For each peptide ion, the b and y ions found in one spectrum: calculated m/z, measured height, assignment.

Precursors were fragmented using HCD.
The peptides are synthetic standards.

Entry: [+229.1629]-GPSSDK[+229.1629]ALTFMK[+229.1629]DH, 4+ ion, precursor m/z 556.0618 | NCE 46
(156.077, 999) y1
(271.104, 150) y2
(287.192, 230) b1
(314.684, 20) y3^2+
(380.205, 30) y4^2+
(384.244, 10) b2
(453.739, 10) y5^2+
(471.276, 90) b3
(515.800, 460) b6^2+
(551.319, 350) b7^2+
(558.308, 60) b4
(607.861, 120) b8^2+
(628.362, 100) y3
(658.385, 70) b9^2+
(673.335, 270) b5
(689.390, 10) b13^3+
(731.919, 20) b10^2+
(759.402, 50) y4
(906.471, 30) y5
(919.498, 20) y12^2+
(1007.518, 20) y6
(1030.593, 30) b6

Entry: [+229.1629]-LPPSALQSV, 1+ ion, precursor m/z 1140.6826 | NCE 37
(118.086, 20) y1
(205.118, 10) y2
(333.177, 50) y3
(343.254, 999) b1
(440.307, 190) b2
(624.392, 120) b4
(695.429, 160) b5
(701.383, 130) y7
(798.436, 919) y8
(808.513, 90) b6
(936.572, 50) b7
(1023.604, 10) b8

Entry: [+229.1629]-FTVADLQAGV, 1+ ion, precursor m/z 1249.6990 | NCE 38
(377.239, 370) b1
(478.286, 519) b2
(577.355, 300) b3
(648.392, 180) b4
(763.419, 999) b5
(876.503, 140) b6
(1004.561, 100) b7
(1075.599, 20) b8
(1132.620, 10) b9

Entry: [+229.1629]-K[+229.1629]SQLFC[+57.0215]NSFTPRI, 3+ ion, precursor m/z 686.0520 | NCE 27
(132.102, 40) y1
(294.218, 260) b1^2+
(337.734, 200) b2^2+
(385.256, 360) y3
(401.763, 679) b3^2+
(458.305, 999) b4^2+
(486.303, 160) y4
(497.742, 50) y8^2+
(531.839, 839) b5^2+
(587.428, 60) b1
(611.855, 549) b6^2+
(633.372, 310) y5
(668.876, 440) b7^2+
(712.392, 519) b8^2+
(720.404, 230) y6
(785.926, 320) b9^2+
(834.447, 280) y7
(836.450, 629) b10^2+
(915.603, 40) b4
(994.477, 340) y8
(1141.546, 240) y9
(1254.630, 110) y10

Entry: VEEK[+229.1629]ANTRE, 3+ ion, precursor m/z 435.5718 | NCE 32
(229.118, 180) b2
(405.209, 80) y3
(474.277, 350) y6^2+
(519.252, 140) y4
(538.799, 999) y7^2+
(590.289, 270) y5
(603.320, 879) y8^2+

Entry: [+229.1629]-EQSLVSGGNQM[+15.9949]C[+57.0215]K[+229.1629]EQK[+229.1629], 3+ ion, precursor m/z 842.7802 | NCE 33
(359.213, 833) b1
(376.276, 666) y1
(487.271, 500) b2
(495.821, 333) y4^2+
(504.334, 500) y2
(574.303, 500) b3
(575.836, 333) y5^2+
(633.377, 333) y3
(687.387, 833) b4
(786.456, 999) b5
(827.426, 333) y10^2+
(870.942, 500) y11^2+
(873.488, 333) b6
(920.477, 333) y12^2+
(1012.003, 166) b14^2+
(1020.535, 166) y14^2+
(1076.032, 166) b15^2+

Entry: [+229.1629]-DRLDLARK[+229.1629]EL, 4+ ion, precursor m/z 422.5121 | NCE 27
(132.102, 50) y1
(251.153, 200) b2^2+
(345.197, 140) b1
(357.215, 60) b7^3+
(365.208, 939) b4^2+
(421.750, 100) b5^2+
(448.284, 320) y9^3+
(457.269, 100) b6^2+
(479.816, 999) y6^2+
(537.329, 460) y7^2+
(593.871, 160) y8^2+
(618.402, 40) y3

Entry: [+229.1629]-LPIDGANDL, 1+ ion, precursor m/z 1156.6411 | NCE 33
(343.254, 999) b1
(440.307, 110) b2
(553.391, 190) b3
(604.257, 40) y6
(668.418, 999) b4
(725.440, 90) b5
(796.477, 100) b6
(814.394, 390) y8
(910.520, 60) b7
(1025.547, 230) b8

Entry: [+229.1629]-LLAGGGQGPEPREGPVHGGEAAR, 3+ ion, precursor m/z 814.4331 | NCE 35
(175.119, 240) y1
(246.156, 20) y2
(317.193, 160) y3
(343.254, 370) b1
(349.172, 20) y7^2+
(456.338, 220) b2
(475.744, 30) y10^2+
(503.257, 30) y5
(527.375, 160) b3
(560.279, 110) y6
(584.397, 60) b4
(641.418, 60) b5
(666.842, 999) y13^2+
(681.888, 40) b12^2+
(697.338, 70) y7
(698.440, 60) b6
(746.409, 50) b13^2+
(774.920, 40) b14^2+
(779.890, 50) y15^2+
(796.406, 20) y8
(823.447, 20) b15^2+
(826.498, 130) b7
(872.430, 30) y17^2+
(872.981, 130) b16^2+
(883.520, 140) b8
(893.459, 70) y9
(900.940, 20) y18^2+
(929.451, 40) y19^2+
(941.510, 60) b17^2+
(950.480, 200) y10
(957.962, 210) y20^2+
(993.480, 350) y21^2+
(998.532, 20) b19^2+
(1050.022, 430) y22^2+
(1063.053, 110) b20^2+
(1079.523, 100) y11
(1098.572, 70) b21^2+
(1109.615, 320) b10
(1134.090, 170) b22^2+
(1332.677, 60) y13

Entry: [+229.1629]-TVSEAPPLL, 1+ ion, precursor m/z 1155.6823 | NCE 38
(245.186, 40) y2
(331.218, 340) b1
(342.239, 220) y3
(430.286, 250) b2
(439.292, 500) y4
(517.318, 340) b3
(646.361, 999) b4
(717.398, 370) b5
(814.451, 60) b6

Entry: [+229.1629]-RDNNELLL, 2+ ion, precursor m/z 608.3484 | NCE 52
(132.102, 193) y1
(245.186, 97) y2
(365.196, 805) b4^2+
(386.271, 290) b1
(429.717, 548) b5^2+
(501.298, 258) b2
(615.341, 290) b3
(729.384, 483) b4
(830.425, 999) y7
(858.427, 290) b5

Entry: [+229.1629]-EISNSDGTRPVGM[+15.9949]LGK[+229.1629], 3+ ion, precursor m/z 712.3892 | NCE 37
(359.213, 541) b1
(376.276, 125) y1
(433.297, 333) y2
(472.297, 250) b2
(546.381, 250) y3
(559.329, 125) b3
(595.304, 458) b9^2+
(630.868, 375) y10^2+
(673.372, 125) b4
(750.438, 83) y5
(760.404, 83) b5
(832.435, 42) y14^2+
(875.431, 999) b6
(932.452, 83) b7
(946.559, 83) y7
(1033.500, 83) b8
(1759.885, 42) b15

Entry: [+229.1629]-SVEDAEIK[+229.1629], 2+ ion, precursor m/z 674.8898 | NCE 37
(317.202, 579) b1
(376.276, 999) y1
(416.271, 240) b2
(489.360, 410) y2
(545.313, 380) b3
(618.402, 240) y3
(660.340, 959) b4
(689.440, 839) y4
(731.377, 220) b5
(804.466, 260) y5
(860.420, 909) b6
(933.509, 290) y6
(973.504, 270) b7
(1032.578, 230) y7

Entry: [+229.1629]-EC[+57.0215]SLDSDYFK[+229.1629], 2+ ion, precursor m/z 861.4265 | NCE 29
(359.213, 280) b1
(376.276, 350) y1
(519.243, 120) b2
(523.344, 130) y2
(606.275, 120) b3
(686.407, 999) y3
(719.360, 140) b4
(801.434, 90) y4
(834.386, 959) b5
(888.466, 889) y5
(921.419, 40) b6
(1003.493, 190) y6
(1036.445, 939) b7
(1116.578, 80) y7
(1199.509, 140) b8
(1203.609, 100) y8
(1346.577, 160) b9
(1363.640, 240) y9